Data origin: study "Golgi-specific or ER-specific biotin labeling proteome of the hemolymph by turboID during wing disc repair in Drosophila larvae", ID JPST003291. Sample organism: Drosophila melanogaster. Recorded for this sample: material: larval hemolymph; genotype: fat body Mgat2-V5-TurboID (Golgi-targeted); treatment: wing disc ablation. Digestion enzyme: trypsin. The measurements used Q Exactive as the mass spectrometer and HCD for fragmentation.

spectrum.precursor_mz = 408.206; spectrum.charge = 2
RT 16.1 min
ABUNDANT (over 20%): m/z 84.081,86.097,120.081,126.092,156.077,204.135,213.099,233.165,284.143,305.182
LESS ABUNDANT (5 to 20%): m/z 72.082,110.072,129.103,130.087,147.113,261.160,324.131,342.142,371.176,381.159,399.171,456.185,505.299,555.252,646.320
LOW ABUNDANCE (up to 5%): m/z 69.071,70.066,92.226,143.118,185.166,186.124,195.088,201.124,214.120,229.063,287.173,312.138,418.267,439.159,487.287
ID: FIVNEGH [99%]
Mods: none
Matched intensity: 60%
Backbone bonds with an ion: 5 of 6
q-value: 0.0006
From protein: Larval serum protein 2 (Lsp2, Q24388)
Location: 378-384
Neutral mass: 814.397 Da
Cleavage: one end was not made by the enzyme
Fragment assignments: 72.082 Imm-V; 86.097 Imm-L/I; 110.072 Imm-H; 120.081 Imm-F; 156.077 y1; 186.124 internal-VN-CO; 195.088 y2-H2O; 213.099 y2; 214.120 internal-VN; 233.165 a2; 261.160 b2; 324.131 y3-H2O; 342.142 y3; 439.159 y4-NH3; 456.185 y4; 555.252 y5